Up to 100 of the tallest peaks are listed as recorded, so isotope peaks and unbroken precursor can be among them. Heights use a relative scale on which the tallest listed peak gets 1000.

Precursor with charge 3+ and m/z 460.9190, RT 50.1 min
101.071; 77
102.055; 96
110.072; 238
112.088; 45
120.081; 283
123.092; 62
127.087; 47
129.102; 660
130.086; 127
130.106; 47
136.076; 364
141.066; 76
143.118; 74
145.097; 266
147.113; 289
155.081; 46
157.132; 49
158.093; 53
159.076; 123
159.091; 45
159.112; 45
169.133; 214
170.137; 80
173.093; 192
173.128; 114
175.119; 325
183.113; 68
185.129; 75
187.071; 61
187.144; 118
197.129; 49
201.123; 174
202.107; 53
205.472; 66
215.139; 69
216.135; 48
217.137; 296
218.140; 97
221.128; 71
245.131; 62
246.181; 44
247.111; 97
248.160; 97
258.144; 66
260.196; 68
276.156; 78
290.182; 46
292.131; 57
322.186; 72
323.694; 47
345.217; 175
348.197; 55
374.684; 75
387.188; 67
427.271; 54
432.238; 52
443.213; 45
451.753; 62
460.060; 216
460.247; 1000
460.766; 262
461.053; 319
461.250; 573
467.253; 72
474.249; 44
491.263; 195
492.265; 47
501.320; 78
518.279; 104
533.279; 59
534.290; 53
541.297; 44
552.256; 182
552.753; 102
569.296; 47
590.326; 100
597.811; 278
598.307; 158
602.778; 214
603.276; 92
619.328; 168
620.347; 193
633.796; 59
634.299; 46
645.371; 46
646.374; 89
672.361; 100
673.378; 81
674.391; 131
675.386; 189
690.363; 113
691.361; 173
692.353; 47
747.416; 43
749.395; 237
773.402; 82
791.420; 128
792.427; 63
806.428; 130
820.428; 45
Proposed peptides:
1. KYQAVTATLEEK: 0.99
PTMs: none; Calculated mass: 1379.7296 Da; Precursor error: +4.0 ppm; Share of listed intensity explained: 24%; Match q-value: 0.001; Observed mass: 1379.735 Da
Peak labels:
y1	147.113
y2	276.156
y4	518.279
y5	619.328
y6	690.363
y7	791.420
b4	491.263
b5	590.326
b8++	432.238
y1-H2O	129.102
y1-NH3	130.086
y2-H2O	258.144
y3-H2O	387.188
y6-H2O	672.361
y7-H2O	773.402
b6-H2O	673.378
Imm-Q	101.071
Imm-E	102.055
Imm-Y	136.076
y1-H2O M+1	130.106
b4 M+1	492.265
y7 M+1	792.427

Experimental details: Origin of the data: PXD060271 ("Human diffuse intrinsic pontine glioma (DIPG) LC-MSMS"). Sampled organism(s): Homo sapiens. The peptides result from digestion with trypsin. Peptides were fragmented with HCD and the spectra were recorded on Q Exactive HF.